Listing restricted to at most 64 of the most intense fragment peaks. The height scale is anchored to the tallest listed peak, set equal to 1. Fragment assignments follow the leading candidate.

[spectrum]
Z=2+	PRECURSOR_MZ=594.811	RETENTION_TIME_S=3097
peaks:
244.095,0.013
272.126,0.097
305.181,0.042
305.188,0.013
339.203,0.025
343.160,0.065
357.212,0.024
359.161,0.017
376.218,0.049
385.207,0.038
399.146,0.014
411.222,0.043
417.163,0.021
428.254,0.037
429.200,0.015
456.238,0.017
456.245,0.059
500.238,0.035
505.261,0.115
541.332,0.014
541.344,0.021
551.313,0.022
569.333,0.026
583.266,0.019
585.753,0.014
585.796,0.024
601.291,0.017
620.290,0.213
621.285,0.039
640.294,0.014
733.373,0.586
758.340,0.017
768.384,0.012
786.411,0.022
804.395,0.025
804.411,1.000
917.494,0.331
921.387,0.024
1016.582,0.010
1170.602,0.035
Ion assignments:
305.181	y3
376.218	y4
505.261	y5
620.290	y6
733.373	y7
804.411	y8
917.494	y9
272.126	b3
385.207	b4
456.245	b5
569.333	b6
786.411	y8-H2O
551.313	b6-H2O
357.212	a4
541.332	a6
585.796	parent-H2O 2+
417.163	DEAT internal
429.200	ALDE internal
Ranked matches:
1) GDVIALDEATGK: firm
PTMs: none; Calculated monoisotopic mass: 1187.6034 Da; Matched intensity: 84%; Cleavages seen: 7 of 11; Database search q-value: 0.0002; Observed mass: 1187.607 Da

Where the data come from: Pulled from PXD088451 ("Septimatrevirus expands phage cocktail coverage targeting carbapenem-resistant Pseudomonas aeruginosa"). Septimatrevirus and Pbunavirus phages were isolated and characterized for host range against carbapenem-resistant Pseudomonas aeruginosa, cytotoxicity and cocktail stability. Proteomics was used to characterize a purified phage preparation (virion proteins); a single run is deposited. Enzymatic digestion was performed using trypsin. Analysis was carried out on timsTOF HT.